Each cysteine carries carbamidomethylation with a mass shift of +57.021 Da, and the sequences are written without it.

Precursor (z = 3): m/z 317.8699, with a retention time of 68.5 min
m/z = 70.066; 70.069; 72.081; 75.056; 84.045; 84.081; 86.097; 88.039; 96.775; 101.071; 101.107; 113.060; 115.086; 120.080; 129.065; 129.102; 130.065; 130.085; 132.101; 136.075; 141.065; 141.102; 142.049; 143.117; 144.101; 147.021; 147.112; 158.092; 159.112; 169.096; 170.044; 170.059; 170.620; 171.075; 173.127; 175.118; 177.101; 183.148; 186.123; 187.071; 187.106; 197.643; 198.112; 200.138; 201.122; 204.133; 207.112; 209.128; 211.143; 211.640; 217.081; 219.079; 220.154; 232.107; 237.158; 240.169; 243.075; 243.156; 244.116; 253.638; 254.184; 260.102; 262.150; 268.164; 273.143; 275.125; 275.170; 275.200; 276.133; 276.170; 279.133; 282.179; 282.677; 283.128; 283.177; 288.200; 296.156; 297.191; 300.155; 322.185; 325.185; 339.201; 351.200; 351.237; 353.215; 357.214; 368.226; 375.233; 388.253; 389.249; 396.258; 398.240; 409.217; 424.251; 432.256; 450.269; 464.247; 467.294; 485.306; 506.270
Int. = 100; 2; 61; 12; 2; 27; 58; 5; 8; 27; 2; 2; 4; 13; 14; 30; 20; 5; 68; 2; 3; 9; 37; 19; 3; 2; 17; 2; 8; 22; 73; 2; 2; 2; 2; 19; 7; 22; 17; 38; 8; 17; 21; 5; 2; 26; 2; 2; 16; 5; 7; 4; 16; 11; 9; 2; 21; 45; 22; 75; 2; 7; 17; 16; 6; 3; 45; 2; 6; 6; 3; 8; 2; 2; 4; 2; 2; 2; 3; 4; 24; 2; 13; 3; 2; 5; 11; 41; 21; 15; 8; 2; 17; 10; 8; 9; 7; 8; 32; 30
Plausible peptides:
  AKPAVPLAGK (99%)
Modifications: none | Elemental formula: C44H78N12O11 | Monoisotopic mass: 950.5913 Da | Precursor mass error: -3.6 ppm | Share of listed intensity explained: 39% | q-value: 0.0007 | Precursor neutral mass: 950.588 Da
Assigned peaks: P immonium = 70.066 | V immonium = 72.081 | K-NH3 immonium = 84.081 | L/I immonium = 86.097 | K immonium = 101.107 | y1-H2O = 129.102 | y1-NH3 = 130.085 | y1 = 147.112 | y2-H2O = 186.123 | y2-NH3 = 187.106 | b2 = 200.138 | y2 = 204.133 | y5^2 = 243.156 | PAV internal = 268.164 | y3 = 275.170 | PLA internal = 282.179 | b6^2 = 282.677 | b3 = 297.191 | PLAG internal = 339.201 | b4-NH3 = 351.200 | b4 = 368.226 | y4 = 388.253 | KPAV internal = 396.258 | b5-NH3 = 450.269 | b5 = 467.294 | y5 = 485.306

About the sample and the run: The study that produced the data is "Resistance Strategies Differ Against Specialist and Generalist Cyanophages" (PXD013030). Sample details: organism: Synechococcus; treatment: cyanophage infection. Proteolysis was carried out with trypsin. Tandem mass spectra were obtained on Q Exactive by means of HCD fragmentation.